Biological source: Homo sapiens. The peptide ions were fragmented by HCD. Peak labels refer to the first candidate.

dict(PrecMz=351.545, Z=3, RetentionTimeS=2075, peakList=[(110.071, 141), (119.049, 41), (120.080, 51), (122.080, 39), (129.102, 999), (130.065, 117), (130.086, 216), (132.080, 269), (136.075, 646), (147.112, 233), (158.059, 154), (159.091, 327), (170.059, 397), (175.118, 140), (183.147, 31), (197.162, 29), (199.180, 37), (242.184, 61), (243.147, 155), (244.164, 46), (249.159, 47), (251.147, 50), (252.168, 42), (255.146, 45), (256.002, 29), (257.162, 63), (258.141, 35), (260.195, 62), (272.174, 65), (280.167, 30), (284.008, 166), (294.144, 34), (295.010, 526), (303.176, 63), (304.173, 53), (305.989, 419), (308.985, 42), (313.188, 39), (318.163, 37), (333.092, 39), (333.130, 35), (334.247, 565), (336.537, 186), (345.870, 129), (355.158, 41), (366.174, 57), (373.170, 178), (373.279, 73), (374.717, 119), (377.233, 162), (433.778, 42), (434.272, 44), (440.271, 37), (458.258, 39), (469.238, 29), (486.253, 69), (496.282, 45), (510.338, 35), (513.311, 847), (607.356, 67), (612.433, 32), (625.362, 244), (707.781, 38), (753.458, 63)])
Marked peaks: 147.112 y1 +K; 260.195 y2 +I; 373.279 y3 +L; 510.338 y4 +H; 625.362 y5 +D; 313.188 y5^2+; 753.458 y6 +K; 377.233 y6^2+; 433.778 y7^2+ +I; 129.102 y1-H2O; 130.086 y1-NH3; 242.184 y2-H2O; 607.356 y5-H2O; 272.174 a2; 345.870 parent-NH3^3+; 366.174 DHL internal; 110.071 Imm-H; 159.091 Imm-W
Peptide call: WIKDHLIK
Estimated confidence: 99%
Matched intensity: 33% | Protein: E3 ubiquitin-protein ligase UBR4 (UBR4, Q5T4S7) | Location: 1053-1060 | Observed mass: 1051.613 Da